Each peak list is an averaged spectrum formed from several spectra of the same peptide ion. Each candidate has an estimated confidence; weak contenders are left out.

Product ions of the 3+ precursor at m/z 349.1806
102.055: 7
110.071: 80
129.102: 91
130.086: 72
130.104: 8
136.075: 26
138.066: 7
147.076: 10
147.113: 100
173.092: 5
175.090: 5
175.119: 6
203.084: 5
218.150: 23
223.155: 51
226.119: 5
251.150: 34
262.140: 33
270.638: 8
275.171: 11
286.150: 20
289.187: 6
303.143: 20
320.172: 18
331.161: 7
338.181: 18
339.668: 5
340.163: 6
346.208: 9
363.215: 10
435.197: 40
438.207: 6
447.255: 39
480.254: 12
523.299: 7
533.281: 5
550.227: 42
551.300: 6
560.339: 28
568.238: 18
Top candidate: KQQNEEAAK (prob. 0.99)
PTMs: none | Share of listed intensity explained: 34% | Protein: Dihydrolipoyllysine-residue acetyltransferase component of pyruvate dehydrogenase complex (aceF, P06959)
Annotation: immonium E = 102.055, y1-H2O = 129.102, y1-NH3 = 130.086, y1-H2O 13C = 130.104, y1 = 147.113, y2 = 218.150, y3 = 289.187, y6 2+ = 331.161

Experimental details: Origin (species): Escherichia coli. Acquired with HCD fragmentation.